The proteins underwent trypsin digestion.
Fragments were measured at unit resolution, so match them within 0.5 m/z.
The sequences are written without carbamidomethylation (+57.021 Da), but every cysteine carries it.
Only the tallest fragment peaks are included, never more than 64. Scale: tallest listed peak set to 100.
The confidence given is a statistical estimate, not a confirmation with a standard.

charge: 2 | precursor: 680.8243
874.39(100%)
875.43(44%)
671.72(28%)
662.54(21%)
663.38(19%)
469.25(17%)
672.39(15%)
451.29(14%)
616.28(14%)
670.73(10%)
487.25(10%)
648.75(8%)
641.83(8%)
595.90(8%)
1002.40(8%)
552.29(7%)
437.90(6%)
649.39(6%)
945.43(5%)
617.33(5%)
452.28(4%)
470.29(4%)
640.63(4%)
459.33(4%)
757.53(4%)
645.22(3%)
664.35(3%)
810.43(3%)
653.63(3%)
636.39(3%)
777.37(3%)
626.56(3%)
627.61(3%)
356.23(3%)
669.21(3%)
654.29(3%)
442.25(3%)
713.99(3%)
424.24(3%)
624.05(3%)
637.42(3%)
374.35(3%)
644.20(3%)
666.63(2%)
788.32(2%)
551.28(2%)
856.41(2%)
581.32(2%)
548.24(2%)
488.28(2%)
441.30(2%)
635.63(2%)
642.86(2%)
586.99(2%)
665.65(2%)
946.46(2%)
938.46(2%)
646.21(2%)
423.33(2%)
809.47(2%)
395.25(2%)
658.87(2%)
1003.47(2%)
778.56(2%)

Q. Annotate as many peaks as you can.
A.
777.37 y6
874.39 y7
945.43 y8
1002.40 y9
487.25 b6
809.47 b9
938.46 b10
856.41 y7-H2O
469.25 b6-H2O
671.72 precursor-H2O²⁺
470.29 b6-H2O 13C
488.28 b6 13C
778.56 y6 13C
875.43 y7 13C
946.46 y8 13C
1003.47 y9 13C

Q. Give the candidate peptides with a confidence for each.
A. IGSTGAPPQEEM[Oxidation]K, 0.99

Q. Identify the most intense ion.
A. Peak at m/z 874.39, assigned y7: the last 7 residues (PPQEEMK), charge 1+.